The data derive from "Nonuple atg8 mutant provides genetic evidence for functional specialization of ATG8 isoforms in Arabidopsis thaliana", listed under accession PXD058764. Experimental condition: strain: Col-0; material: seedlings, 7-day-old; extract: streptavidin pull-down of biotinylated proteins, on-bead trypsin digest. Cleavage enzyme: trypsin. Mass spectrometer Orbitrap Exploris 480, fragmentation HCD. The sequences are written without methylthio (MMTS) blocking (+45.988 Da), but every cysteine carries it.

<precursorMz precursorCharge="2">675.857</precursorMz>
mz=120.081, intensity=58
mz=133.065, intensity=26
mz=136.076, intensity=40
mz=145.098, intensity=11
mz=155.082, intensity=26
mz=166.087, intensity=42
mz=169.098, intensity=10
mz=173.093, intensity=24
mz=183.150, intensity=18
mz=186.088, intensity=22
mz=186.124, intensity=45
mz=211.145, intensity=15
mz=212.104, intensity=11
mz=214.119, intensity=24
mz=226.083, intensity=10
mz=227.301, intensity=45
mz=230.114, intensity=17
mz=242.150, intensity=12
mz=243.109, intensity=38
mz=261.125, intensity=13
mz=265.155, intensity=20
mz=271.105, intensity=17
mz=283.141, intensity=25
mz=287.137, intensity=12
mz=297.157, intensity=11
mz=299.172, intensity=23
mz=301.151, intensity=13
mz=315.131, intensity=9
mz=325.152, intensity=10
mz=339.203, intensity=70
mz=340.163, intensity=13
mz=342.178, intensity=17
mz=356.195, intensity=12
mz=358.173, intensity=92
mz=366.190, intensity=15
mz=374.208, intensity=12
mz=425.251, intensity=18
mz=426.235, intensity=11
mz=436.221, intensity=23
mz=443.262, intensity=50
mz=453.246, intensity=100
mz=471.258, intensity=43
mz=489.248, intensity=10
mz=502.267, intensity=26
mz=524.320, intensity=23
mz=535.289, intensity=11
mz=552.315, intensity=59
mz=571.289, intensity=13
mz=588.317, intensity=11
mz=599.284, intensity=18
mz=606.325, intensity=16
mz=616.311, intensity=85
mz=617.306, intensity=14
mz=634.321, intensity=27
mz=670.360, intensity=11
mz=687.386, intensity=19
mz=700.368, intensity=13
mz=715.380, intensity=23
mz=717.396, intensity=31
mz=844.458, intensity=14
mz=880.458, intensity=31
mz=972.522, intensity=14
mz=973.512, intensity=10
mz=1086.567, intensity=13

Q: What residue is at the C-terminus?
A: Phenylalanine, written F.

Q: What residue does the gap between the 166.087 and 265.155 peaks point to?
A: The gap amounts to 99.068; the matching residue is valine (V) at residue mass 99.068.

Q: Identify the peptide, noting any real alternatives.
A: ATQGIYPLQNVF 0.99

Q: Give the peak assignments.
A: 120.08 = F immonium, 136.08 = Y immonium, 145.10 = a2, 155.08 = b2-H2O, 166.09 = y1, 173.09 = b2, 183.15 = internal PL-CO, 186.09 = internal QG, 186.12 = internal NV-CO, 211.15 = internal PL, 212.10 = internal TQ-H2O, 214.12 = internal NV, 230.11 = internal TQ, 242.15 = internal LQ, 243.11 = internal QN, 261.13 = internal YP, 265.16 = y2, 283.14 = b3-H2O, 287.14 = internal TQG, 299.17 = internal QGI, 301.15 = b3, 339.20 = internal PLQ, 340.16 = b4-H2O, 342.18 = internal QNV, 356.20 = internal LQN, 358.17 = b4, 374.21 = internal IYP, 443.26 = a5, 453.25 = b5-H2O, 471.26 = b5, 489.25 = y4-H2O, 502.27 = internal YPLQ, 552.32 = internal PLQNV, 606.33 = a6, 616.31 = b6-H2O, 634.32 = b6, 700.37 = y6-NH3, 717.40 = y6, 844.46 = b8, 880.46 = y7, 972.52 = b9, 1086.57 = b10

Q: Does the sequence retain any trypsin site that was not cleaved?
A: There are none.